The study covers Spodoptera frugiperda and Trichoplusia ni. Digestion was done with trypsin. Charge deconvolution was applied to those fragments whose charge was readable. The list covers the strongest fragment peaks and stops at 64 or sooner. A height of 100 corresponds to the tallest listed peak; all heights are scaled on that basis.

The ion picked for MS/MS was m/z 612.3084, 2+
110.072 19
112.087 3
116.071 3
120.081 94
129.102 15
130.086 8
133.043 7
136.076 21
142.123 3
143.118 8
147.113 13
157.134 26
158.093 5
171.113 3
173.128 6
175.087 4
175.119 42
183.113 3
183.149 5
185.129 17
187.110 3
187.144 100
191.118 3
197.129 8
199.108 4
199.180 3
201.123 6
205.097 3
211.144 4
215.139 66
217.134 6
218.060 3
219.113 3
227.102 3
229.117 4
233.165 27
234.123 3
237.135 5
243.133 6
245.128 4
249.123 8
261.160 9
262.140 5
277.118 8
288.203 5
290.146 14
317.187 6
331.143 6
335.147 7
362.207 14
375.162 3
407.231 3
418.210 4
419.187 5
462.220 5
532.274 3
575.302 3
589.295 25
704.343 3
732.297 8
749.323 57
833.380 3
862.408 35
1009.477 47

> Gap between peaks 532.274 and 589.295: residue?
The residue matching the gap of 57.021 is glycine (G), residue mass 57.021.

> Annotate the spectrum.
112.087 -> imm. R-NH3, 120.081 -> imm. F, 133.043 -> imm. C(cam), 143.118 -> GI-CO internal, 158.093 -> y1-NH3, 171.113 -> GI internal, 175.119 -> y1, 187.144 -> a2, 197.129 -> b2-H2O, 215.139 -> b2, 218.060 -> C[Carbamidomethyl]G internal, 233.165 -> LF-CO internal, 243.133 -> IE internal, 261.160 -> LF internal, 290.146 -> y2, 331.143 -> IC[Carbamidomethyl]G internal, 362.207 -> b3, 375.162 -> y6^2, 419.187 -> y3, 532.274 -> y4, 589.295 -> y5, 732.297 -> y6-NH3, 749.323 -> y6, 862.408 -> y7, 1009.477 -> y8

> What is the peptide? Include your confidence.
1) TLFIC[Carbamidomethyl]GIEDR: secure, 99%

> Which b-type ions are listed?
b2 and b3.

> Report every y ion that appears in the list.
y1, y2, y3, y4, y5, y6, y7 and y8.

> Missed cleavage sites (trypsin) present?
The peptide contains none.

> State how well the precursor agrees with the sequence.
Calculated m/z: 612.3081; error: +0.5 ppm.